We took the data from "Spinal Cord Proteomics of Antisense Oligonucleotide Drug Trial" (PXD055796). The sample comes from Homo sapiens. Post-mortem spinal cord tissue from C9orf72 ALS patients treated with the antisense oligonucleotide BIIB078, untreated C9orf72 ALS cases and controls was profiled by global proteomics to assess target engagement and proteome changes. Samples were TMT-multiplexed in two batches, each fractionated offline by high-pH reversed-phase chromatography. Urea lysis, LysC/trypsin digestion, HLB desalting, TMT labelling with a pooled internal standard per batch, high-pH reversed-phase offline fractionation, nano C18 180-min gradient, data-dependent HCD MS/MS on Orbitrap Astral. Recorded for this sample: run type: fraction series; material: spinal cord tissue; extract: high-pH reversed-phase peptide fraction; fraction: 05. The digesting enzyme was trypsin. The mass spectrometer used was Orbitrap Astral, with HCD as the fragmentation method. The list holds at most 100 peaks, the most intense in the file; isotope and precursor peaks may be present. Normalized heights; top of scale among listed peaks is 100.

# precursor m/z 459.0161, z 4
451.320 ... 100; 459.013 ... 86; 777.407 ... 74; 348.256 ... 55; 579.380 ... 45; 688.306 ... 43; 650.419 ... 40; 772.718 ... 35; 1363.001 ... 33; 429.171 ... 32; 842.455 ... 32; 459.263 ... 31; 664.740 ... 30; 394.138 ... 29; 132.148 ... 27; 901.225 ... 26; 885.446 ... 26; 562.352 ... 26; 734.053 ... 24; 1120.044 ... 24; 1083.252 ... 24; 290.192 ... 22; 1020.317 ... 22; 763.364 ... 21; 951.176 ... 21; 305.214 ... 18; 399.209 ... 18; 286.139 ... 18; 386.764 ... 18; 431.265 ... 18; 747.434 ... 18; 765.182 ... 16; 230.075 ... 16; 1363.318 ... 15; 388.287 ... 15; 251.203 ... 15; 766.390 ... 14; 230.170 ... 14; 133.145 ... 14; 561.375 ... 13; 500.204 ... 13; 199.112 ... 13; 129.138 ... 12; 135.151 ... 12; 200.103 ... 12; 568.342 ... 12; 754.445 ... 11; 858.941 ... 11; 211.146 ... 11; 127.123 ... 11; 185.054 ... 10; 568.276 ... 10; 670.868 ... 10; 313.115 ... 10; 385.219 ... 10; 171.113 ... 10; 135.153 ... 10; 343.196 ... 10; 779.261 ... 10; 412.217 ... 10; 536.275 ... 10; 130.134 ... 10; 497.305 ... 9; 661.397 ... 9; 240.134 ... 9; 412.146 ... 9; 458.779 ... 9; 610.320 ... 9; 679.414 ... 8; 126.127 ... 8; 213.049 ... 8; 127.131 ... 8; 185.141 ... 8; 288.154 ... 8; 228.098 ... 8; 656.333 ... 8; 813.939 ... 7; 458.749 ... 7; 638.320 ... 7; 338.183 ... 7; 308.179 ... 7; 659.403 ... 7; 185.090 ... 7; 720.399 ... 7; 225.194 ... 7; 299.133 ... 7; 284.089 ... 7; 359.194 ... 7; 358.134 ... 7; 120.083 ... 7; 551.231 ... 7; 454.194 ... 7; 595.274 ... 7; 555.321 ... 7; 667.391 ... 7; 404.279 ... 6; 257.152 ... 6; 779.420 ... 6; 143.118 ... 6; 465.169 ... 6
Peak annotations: y(1) = 451.32; y(2) = 579.38; y(2)++ = 290.19; y(3) = 650.42; b(2) = 230.08; b(4) = 358.13; b(5) = 429.17; y(2)-NH3 = 562.35; b(2)-NH3 = 213.05; b(5)-NH3 = 412.15; b(7)-NH3 = 638.32; precursor++++ = 459.01; internal GAA = 200.10; internal SSI = 288.15; internal SSIA = 359.19; intact tag = 305.21; tag reporter = 126.13; tag reporter = 127.12; tag reporter = 127.13; tag reporter = 129.14; tag reporter = 130.13; tag reporter = 132.15; tag reporter = 133.15; tag reporter = 135.15; tag reporter = 135.15; precursor++++ isotope = 459.26
Rank 1: NDGAAILAAVSSIAQK[+304.2071]
Est. probability: 0.90
Next best: none
Modifications: a TMTpro tag on K16; Chemical formula: C73[13C]7H138N20[15N]2O26; Calculated mass: 1832.0328 Da; Intensity explained: 35%; Backbone bonds with an ion: 6 of 15; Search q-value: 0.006; Protein: NADH-ubiquinone oxidoreductase 75 kDa subunit, mitochondrial (NDUFS1, P28331); Neutral mass: 1832.035 Da; Order not shown by the fragments: N1-D2, G3-A4, I6-I13